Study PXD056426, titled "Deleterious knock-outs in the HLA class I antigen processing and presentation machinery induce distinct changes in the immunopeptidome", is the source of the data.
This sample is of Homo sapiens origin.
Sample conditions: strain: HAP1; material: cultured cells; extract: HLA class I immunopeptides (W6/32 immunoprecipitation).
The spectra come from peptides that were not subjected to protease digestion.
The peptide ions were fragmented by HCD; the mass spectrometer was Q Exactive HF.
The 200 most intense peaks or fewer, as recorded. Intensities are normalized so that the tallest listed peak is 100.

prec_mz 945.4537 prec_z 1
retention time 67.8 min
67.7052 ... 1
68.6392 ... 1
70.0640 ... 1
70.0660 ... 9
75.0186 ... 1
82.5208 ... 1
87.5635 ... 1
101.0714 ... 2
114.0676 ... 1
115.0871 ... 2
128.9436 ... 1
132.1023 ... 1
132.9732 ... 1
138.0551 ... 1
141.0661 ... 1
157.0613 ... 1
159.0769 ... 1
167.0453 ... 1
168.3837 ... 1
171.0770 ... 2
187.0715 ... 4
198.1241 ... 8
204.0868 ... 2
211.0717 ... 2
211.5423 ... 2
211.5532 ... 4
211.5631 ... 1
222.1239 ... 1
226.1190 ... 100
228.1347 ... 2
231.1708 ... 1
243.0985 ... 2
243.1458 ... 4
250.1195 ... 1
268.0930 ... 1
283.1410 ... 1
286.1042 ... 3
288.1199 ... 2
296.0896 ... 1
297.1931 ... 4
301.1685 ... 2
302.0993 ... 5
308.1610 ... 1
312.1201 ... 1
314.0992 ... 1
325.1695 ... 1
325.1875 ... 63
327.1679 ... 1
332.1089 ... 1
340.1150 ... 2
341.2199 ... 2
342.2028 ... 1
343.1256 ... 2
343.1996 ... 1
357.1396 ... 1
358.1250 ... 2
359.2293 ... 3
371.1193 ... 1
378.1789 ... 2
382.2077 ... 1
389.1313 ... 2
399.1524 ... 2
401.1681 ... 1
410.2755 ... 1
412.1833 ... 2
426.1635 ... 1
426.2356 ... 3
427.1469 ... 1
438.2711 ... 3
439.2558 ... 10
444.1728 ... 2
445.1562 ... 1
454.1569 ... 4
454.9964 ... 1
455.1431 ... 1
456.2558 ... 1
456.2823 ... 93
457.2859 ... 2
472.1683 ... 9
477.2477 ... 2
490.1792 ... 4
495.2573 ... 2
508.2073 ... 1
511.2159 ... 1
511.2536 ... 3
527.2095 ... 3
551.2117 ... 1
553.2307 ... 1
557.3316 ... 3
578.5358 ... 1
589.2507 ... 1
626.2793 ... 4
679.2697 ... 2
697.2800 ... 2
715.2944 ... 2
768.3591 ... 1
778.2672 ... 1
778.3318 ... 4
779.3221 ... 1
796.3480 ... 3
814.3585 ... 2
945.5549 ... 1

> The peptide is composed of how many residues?
Length: 9 residues.

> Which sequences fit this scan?
* GEDSTPQVL: 0.99

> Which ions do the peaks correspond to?
| m/z | ion |
|---|---|
| 456.2823 | y4 |
| 325.1875 | int PQV |
| 439.2558 | y4-NH3 |
| 70.0660 | immonium P |
| 472.1683 | b5-H2O |
| 302.0993 | b3 |
| 490.1792 | b5 |
| 187.0715 | b2 |
| 359.2293 | y3 |
| 426.2356 | int TPQV |
| 796.3480 | b8-H2O |
| 438.2711 | y4-H2O |
| 557.3316 | y5 |
| 341.2199 | y3-H2O |
| 697.2800 | b7-H2O |
| 814.3585 | b8 |
| 101.0714 | immonium Q |
| 389.1313 | b4 |
| 457.2859 | y4 isotope |
| 715.2944 | b7 |
| 132.1023 | y1 |
| 401.1681 | int DSTP |
| 371.1193 | b4-H2O |
| 327.1679 | int TPQ |
| 231.1708 | y2 |
| 314.0992 | int EDS-H2O |
| 159.0769 | a2 |
| 332.1089 | int EDS |

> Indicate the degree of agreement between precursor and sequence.
The m/z should be 945.4524 in theory, so the error is +1.4 ppm.